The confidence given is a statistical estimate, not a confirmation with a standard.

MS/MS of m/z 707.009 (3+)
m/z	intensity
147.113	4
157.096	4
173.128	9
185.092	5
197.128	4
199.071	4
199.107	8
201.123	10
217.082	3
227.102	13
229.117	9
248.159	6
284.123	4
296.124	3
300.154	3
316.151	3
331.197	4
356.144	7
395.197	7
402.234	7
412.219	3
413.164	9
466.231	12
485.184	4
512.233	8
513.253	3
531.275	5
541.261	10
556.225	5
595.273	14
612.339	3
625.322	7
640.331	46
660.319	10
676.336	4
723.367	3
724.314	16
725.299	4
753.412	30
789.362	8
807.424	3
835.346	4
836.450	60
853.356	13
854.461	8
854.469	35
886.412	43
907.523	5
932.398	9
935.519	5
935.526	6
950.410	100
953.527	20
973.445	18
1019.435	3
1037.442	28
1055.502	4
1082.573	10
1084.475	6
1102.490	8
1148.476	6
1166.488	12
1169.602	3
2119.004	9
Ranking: {"KPDAEVLTVESPEEEAM[+15.9949]TK": 0.99}
Chemical formula: C89H147N21O36S | Calculated mass: 2118.0038 Da | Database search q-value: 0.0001 | Protein: Protein AHNAK2 (AHNAK2, Q8IVF2) | Protein positions: 5165-5183 | Protein's organism: Homo sapiens | Measured neutral mass: 2118.005 Da | Order not fixed by the main ion series: K1-A4
Marked peaks:
147.113 y1
157.096 SP-CO internal
173.128 TV-CO internal
185.092 SP internal
199.071 ES-H2O internal
199.107 PE-CO internal
201.123 TV internal
217.082 ES internal
227.102 PE internal
229.117 EV internal
248.159 y2
284.123 PDA internal
300.154 AEV internal
316.151 VES internal
331.197 y3-CH4SO
356.144 PEE internal
395.197 y3
402.234 y4-CH4SO
412.219 b4
413.164 PDAE internal
466.231 y4
485.184 PEEE internal
512.233 PDAEV internal
531.275 y5-CH4SO
541.261 b5
556.225 PEEEA internal
595.273 y5
625.322 b12-NH3²⁺
640.331 b6
660.319 y6-CH4SO
724.314 y6
753.412 b7
789.362 y7-CH4SO
835.346 y7-H2O
836.450 b8-H2O
853.356 y7
854.461 b8
886.412 y8-CH4SO
932.398 y8-H2O
935.519 b9-H2O
950.410 y8
953.527 b9
973.445 y9-CH4SO
1019.435 y9-H2O
1037.442 y9
1082.573 b10
1102.490 y10-CH4SO
1148.476 y10-H2O
1166.488 y10
1169.602 b11
2119.004 precursor

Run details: This sample is of Homo sapiens origin. Experimental condition: material: cells; extract: streptavidin pull-down of biotinylated proteins. Enzyme: trypsin. Instrument used: Q Exactive HF. Charge deconvolution was applied to those fragments whose charge was readable.